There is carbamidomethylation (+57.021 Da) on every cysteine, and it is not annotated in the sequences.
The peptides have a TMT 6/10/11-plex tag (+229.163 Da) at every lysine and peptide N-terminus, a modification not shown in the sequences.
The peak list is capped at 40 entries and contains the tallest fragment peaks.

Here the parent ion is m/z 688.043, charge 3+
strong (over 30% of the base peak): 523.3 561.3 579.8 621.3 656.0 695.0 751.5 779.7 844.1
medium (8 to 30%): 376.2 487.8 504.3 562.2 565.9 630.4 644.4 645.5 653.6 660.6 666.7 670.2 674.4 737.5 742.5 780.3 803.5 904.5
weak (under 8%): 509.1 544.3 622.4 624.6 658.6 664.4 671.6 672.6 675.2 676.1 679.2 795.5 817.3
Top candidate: HQGM[Oxidation]FQALTEIGQK
Match confidence: 0.99
Chemical formula: C85[13C]8H150N22[15N]2O26S | Calculated monoisotopic mass: 2061.1083 Da | Share of listed intensity explained: 73% | Bond coverage: 8 of 13 | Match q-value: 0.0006 | Protein match: Solute carrier family 25 member 35 (Slc25a35, Q5SWT3) | Protein positions: 146-159 | Neutral mass: 2061.107 Da | Residues whose order the peaks leave open: H1-Q6
Peaks accounted for: y1 376.2, b6++ 487.8, y2 504.3, y7++ 509.1, b7++ 523.3, y3-NH3 544.3, y3 561.3, y3 isotope 562.2, b8++ 579.8, b9-H2O++ 621.3, b9++ 630.4, y4 674.4, y4 isotope 675.2, b10++ 695.0, b11-H2O++ 742.5, b11++ 751.5, b12++ 779.7, y5 803.5, b13++ 844.1, y6 904.5

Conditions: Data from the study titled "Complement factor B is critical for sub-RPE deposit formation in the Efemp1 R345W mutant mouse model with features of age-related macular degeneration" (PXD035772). The sample was taken from Mus musculus. Peptides were generated by digestion with trypsin. The instrument was Orbitrap Fusion Lumos, and the fragmentation method was CID. MS2 resolution: low (0.5 m/z tolerance).